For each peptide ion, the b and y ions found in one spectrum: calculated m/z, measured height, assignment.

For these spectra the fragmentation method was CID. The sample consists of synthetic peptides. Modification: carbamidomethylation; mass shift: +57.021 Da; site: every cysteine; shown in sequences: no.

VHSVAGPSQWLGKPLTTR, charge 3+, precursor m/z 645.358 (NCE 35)
1. 212.121;1 [b4++]
2. 237.135;96 [b2]
3. 276.150;30 [b6++]
4. 276.167;30 [y2]
5. 294.179;4 [y5++]
6. 324.167;20 [b3]
7. 358.227;9 [y6++]
8. 368.193;1 [b8++]
9. 377.214;11 [y3]
10. 386.737;6 [y7++]
11. 423.235;15 [b4]
12. 432.222;11 [b9++]
13. 443.279;27 [y8++]
14. 490.298;74 [y4]
15. 494.272;49 [b5]
16. 525.262;9 [b10++]
17. 536.319;103 [y9++]
18. 551.294;42 [b6]
19. 581.804;4 [b11++]
20. 587.351;90 [y5]
21. 600.348;26 [y10++]
22. 610.315;22 [b12++]
23. 648.346;1 [b7]
24. 674.362;9 [b13++]
25. 692.391;49 [y12++]
26. 715.446;27 [y6]
27. 720.902;200 [y13++]
28. 722.888;11 [b14++]
29. 735.378;33 [b8]
30. 756.420;266 [y14++]
31. 772.468;80 [y7]
32. 779.430;41 [b15++]
33. 805.954;390 [y15++]
34. 829.954;9 [b16++]
35. 849.470;1000 [y16++]
36. 863.437;24 [b9]
37. 880.478;114 [b17++]
38. 885.552;25 [y8]
39. 918.000;22 [y17++]
40. 1049.516;7 [b10]
41. 1071.631;13 [y9]
42. 1162.600;7 [b11]
43. 1199.690;1 [y10]
44. 1219.622;4 [b12]
45. 1383.774;1 [y12]
46. 1444.770;2 [b14]

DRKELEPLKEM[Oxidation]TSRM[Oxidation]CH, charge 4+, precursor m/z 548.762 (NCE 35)
1. 156.077;75 [y1]
2. 158.557;3 [y2++]
3. 177.096;4 [b4+++]
4. 207.086;12 [y4+++]
5. 232.075;2 [y3++]
6. 236.097;10 [y5+++]
7. 257.805;23 [b6+++]
8. 265.140;17 [b4++]
9. 272.135;192 [b2]
10. 290.156;26 [b7+++]
11. 310.126;31 [y4++]
12. 316.107;31 [y2]
13. 321.682;48 [b5++]
14. 353.642;36 [y5++]
15. 370.549;63 [b9+++]
16. 386.203;303 [b6++]
17. 400.230;101 [b3]
18. 404.165;56 [y6++]
19. 404.504;56 [y9+++]
20. 413.563;76 [b10+++]
21. 434.730;162 [b7++]
22. 462.575;85 [b11+++]
23. 463.143;108 [y3]
24. 474.549;1000 [y11+++]
25. 477.683;231 [y7++]
26. 491.272;552 [b8++]
27. 496.257;356 [b12+++]
28. 525.268;236 [b13+++]
29. 529.273;672 [b4]
30. 542.204;49 [y8++]
31. 555.258;138 [y13+++]
32. 555.319;138 [b9++]
33. 577.302;75 [b14+++]
34. 598.272;233 [y14+++]
35. 606.252;402 [y9++]
36. 619.244;133 [y4]
37. 619.841;133 [b10++]
38. 626.313;112 [b15+++]
39. 640.971;281 [y15+++]
40. 642.357;222 [b5]
41. 662.794;121 [y10++]
42. 679.657;930 [b16+++]
43. 693.358;70 [b11++]
44. 706.276;63 [y5]
45. 711.320;955 [y11++]
46. 771.400;692 [b6]
47. 787.398;140 [b13++]
48. 807.324;35 [y6]
49. 832.384;25 [y13++]
50. 865.449;18 [b14++]
51. 868.452;18 [b7]
52. 896.905;21 [y14++]
53. 954.359;8 [y7]
54. 981.536;38 [b8]
55. 1039.003;8 [y16++]
56. 1083.402;8 [y8]
57. 1109.631;2 [b9]
58. 1211.497;2 [y9]

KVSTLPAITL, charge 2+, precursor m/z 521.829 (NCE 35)
1. 228.171;8 [b2]
2. 233.150;465 [y2]
3. 313.697;5 [b6++]
4. 315.203;16 [b3]
5. 346.234;29 [y3]
6. 349.216;3 [b7++]
7. 405.758;35 [b8++]
8. 416.250;58 [b4]
9. 417.271;20 [y4]
10. 456.282;564 [b9++]
11. 514.324;604 [y5]
12. 529.334;315 [b5]
13. 626.387;18 [b6]
14. 627.408;49 [y6]
15. 697.424;73 [b7]
16. 728.455;19 [y7]
17. 810.508;1000 [b8]
18. 815.487;19 [y8]
19. 911.556;260 [b9]
20. 914.556;3 [y9]

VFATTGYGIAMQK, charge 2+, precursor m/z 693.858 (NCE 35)
1. 247.144;137 [b2]
2. 275.171;83 [y2]
3. 318.181;202 [b3]
4. 324.181;3 [y6++]
5. 406.212;447 [y3]
6. 419.229;188 [b4]
7. 434.223;28 [y8++]
8. 477.249;837 [y4]
9. 484.747;34 [y9++]
10. 520.277;100 [b5]
11. 535.271;23 [y10++]
12. 570.790;174 [y11++]
13. 577.298;88 [b6]
14. 590.333;153 [y5]
15. 644.324;104 [y12++]
16. 647.354;662 [y6]
17. 740.361;164 [b7]
18. 797.383;49 [b8]
19. 810.418;335 [y7]
20. 867.439;1000 [y8]
21. 910.467;401 [b9]
22. 968.487;607 [y9]
23. 981.504;351 [b10]
24. 1069.535;500 [y10]
25. 1112.544;148 [b11]
26. 1140.572;730 [y11]
27. 1240.603;231 [b12]
28. 1287.640;18 [y12]